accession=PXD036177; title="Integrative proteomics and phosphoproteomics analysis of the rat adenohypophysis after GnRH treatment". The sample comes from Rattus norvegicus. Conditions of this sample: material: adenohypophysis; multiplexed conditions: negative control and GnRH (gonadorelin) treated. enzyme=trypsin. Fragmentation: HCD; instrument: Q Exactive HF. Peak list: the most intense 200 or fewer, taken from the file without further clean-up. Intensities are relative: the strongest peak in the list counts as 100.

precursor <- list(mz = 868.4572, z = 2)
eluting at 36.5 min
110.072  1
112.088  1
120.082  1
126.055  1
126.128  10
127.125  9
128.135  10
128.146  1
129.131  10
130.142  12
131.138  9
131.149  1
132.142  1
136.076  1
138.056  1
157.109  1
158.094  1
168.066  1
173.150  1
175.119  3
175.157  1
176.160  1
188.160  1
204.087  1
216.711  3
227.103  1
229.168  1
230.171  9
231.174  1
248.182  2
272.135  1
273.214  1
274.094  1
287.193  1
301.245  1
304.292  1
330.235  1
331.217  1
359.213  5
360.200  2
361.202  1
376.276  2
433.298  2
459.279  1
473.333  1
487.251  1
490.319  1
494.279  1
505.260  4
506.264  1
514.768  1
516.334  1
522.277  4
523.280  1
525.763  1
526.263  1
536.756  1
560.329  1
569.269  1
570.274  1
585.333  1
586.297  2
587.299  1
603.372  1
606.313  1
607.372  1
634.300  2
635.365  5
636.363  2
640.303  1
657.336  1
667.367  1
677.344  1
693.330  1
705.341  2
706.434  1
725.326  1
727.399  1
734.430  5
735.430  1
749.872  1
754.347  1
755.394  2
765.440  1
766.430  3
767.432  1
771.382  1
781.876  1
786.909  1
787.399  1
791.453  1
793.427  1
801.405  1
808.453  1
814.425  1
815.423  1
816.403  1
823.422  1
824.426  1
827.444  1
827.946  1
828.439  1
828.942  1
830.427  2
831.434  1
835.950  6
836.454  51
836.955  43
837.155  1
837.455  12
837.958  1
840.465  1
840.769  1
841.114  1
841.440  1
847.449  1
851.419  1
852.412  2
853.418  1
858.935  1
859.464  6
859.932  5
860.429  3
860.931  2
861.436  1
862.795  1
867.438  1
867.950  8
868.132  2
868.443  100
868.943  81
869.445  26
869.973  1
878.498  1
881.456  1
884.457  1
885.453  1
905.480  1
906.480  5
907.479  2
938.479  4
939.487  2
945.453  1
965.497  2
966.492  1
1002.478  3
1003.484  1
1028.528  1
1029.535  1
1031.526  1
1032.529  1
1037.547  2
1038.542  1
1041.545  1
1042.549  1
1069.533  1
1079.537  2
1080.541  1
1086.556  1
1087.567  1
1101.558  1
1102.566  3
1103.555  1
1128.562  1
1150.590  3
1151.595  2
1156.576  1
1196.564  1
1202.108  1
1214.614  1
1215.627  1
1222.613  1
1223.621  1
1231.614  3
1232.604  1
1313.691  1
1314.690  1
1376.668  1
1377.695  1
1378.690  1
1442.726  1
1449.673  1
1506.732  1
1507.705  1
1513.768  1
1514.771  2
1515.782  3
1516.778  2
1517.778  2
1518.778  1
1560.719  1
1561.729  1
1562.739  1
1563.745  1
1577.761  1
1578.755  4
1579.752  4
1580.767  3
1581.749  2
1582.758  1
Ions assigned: 126.128 is reporter ion, 127.125 is reporter ion, 128.135 is reporter ion, 129.131 is reporter ion, 130.142 is reporter ion, 131.138 is reporter ion, 131.149 is reporter ion, 132.142 is reporter ion isotope, 136.076 is imm. Y, 230.171 is tag ion, 231.174 is tag ion isotope, 331.217 is a1, 359.213 is b1, 376.276 is y1, 433.298 is y2, 494.279 is a2, 516.334 is y3-CH4SO, 522.277 is b2, 523.280 is b2 isotope, 607.372 is a3, 635.365 is b3, 636.363 is b3 isotope, 667.367 is y4, 706.434 is a4, 734.430 is b4, 735.430 is b4 isotope, 766.430 is y5-CH4SO, 767.432 is y5-CH4SO isotope, 791.453 is b5, 830.427 is y5, 831.434 is y5 isotope, 836.454 is p-CH4SO^2+, 836.955 is p-CH4SO^2+ isotope, 837.455 is p-CH4SO^2+ 2nd isotope, 837.958 is p-CH4SO^2+ 3rd isotope, 859.932 is p-NH3^2+, 860.429 is p-NH3^2+ isotope, 860.931 is p-NH3^2+ 2nd isotope, 861.436 is p-NH3^2+ 3rd isotope, 881.456 is y6-CH4SO, 906.480 is b6, 907.479 is b6 isotope, 938.479 is y7-CH4SO, 939.487 is y7-CH4SO isotope, 945.453 is y6, 1002.478 is y7, 1003.484 is y7 isotope, 1037.547 is y8-CH4SO, 1038.542 is y8-CH4SO isotope, 1041.545 is a7, 1042.549 is a7 isotope, 1069.533 is b7, 1101.558 is y8, 1156.576 is b8, 1313.691 is y10-CH4SO, 1314.690 is y10-CH4SO isotope, 1377.695 is y10, 1378.690 is y10 isotope
Possible peptides:
1) [TMT6plex]-EYLVGDYSM[Oxidation]GK[TMT6plex], very high, 99%
Chemical formula: C72[13C]8H124N14[15N]2O24S
Precursor error: +5.4 ppm
Share of listed intensity explained: 42%